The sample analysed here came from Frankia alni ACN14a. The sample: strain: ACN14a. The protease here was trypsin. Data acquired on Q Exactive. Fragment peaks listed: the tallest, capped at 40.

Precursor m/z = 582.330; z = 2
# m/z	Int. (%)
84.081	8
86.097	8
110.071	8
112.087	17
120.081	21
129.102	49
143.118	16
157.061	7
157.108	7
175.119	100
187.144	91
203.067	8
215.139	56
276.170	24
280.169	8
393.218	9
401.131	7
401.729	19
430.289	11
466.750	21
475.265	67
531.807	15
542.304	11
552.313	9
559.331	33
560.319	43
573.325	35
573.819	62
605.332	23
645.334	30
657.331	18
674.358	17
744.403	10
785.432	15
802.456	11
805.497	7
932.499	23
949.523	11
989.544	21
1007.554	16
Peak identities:
175.12,y1
430.29,y3
559.33,y4
280.17,y4 2+
674.36,y5
802.46,y6
401.73,y6 2+
949.52,y7
475.27,y7 2+
531.81,y8 2+
215.14,b2
605.33,b5
989.54,b8
157.11,y1-H2O
542.30,y4-NH3
657.33,y5-NH3
785.43,y6-NH3
393.22,y6-NH3 2+
932.50,y7-NH3
466.75,y7-NH3 2+
187.14,a2
573.33,prec-H2O 2+
573.82,prec-NH3 2+
276.17,int FK
84.08,imm K-NH3
86.10,imm L/I
112.09,imm R-NH3
120.08,imm F
Putative IDs:
1) TLFKDEVRR 99%
PTMs: none
Monoisotopic mass: 1162.6459 Da
Intensity explained: 79%
Cleavages seen: 7 of 8
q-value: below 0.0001
From protein: GMP synthase [glutamine-hydrolyzing] (guaA, Q0RRK6)
Measured neutral mass: 1162.645 Da